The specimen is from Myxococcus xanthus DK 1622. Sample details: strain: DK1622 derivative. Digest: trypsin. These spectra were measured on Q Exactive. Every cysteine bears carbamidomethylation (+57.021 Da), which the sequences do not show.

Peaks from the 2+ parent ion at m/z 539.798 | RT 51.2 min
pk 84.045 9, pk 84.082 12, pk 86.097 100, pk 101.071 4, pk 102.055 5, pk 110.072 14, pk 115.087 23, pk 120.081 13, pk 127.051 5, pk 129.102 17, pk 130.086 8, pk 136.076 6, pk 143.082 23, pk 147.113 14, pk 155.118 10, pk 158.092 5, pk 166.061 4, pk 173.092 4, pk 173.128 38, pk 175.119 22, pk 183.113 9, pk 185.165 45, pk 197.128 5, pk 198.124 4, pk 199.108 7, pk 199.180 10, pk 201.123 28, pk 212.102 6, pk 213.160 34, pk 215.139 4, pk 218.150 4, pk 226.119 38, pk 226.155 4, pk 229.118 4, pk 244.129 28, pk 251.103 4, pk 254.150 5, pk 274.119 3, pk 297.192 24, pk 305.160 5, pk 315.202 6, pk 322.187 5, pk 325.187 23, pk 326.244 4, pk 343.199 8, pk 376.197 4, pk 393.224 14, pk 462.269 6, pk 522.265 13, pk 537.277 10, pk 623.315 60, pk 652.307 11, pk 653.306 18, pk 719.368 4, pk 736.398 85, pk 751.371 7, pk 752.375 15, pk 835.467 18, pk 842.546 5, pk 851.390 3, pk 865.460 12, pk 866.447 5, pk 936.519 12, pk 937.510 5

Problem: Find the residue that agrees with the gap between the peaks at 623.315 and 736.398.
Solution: Between the peaks lies a gap of 113.083, matching leucine or isoleucine (L/I), for which the residue mass is 113.084.

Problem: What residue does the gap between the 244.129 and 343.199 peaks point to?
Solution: It works out to 99.070, which fits valine (V) (residue mass 99.068).

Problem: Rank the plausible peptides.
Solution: AATVITEAFR
Estimated confidence: 99%

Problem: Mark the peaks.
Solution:
- Imm-E-H2O, 84.05
- Imm-L/I, 86.10
- Imm-E, 102.06
- a2, 115.09
- Imm-F, 120.08
- b2, 143.08
- y1-NH3, 158.09
- internal-AT, 173.09
- internal-TV-CO, 173.13
- y1, 175.12
- internal-TV-H2O, 183.11
- internal-IT-H2O, 197.13
- internal-TV, 201.12
- internal-IT, 215.14
- b3-H2O, 226.12
- b3, 244.13
- y2-NH3, 305.16
- a4, 315.20
- y2, 322.19
- b4-H2O, 325.19
- b4, 343.20
- y3-NH3, 376.20
- y3, 393.22
- y4, 522.27
- y5, 623.32
- y6-NH3, 719.37
- y6, 736.40
- y7, 835.47
- y8, 936.52
Probable second peptide in the scan: VIIVDGASFR (2+), giving b2 213.16, b3 326.24, y5 537.28, y6 652.31, y7 751.37